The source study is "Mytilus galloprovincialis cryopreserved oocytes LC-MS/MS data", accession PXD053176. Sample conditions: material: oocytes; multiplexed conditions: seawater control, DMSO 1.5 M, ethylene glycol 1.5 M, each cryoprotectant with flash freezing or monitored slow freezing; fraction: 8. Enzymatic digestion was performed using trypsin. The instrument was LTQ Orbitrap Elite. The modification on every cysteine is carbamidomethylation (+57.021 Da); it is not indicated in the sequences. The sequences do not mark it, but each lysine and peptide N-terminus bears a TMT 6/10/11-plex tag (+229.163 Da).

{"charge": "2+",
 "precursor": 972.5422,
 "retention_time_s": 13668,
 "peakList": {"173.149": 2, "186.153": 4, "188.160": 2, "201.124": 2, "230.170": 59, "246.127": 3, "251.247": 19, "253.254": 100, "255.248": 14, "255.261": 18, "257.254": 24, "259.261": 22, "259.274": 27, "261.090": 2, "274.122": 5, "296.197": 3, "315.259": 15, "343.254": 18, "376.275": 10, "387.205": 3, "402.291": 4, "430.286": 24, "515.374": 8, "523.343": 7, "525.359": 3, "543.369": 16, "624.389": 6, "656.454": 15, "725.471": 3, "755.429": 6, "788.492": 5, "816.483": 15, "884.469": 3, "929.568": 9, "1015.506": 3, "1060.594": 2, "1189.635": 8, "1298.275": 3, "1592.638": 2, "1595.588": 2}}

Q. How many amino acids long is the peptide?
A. Number of residues: 12.

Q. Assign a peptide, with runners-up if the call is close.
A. ISLLCLMEMTFK
Confidence: almost certain
Other contenders: none found

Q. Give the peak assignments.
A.
whole tag: 230.17
b2+: 430.29
b1+: 343.25
b3+: 543.37
a1+: 315.26
b5+: 816.48
b4+: 656.45
y1+: 376.28
b6+: 929.57
b8+: 1189.64
a3+: 515.37
y2+: 523.34
y4+: 755.43
y3+: 624.39
a5+: 788.49
a2+: 402.29
y5+: 884.47
b3-H2O+: 525.36
y6+: 1015.51
internal-LLC: 387.21
b7+: 1060.59

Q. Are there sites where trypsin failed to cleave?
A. There are none.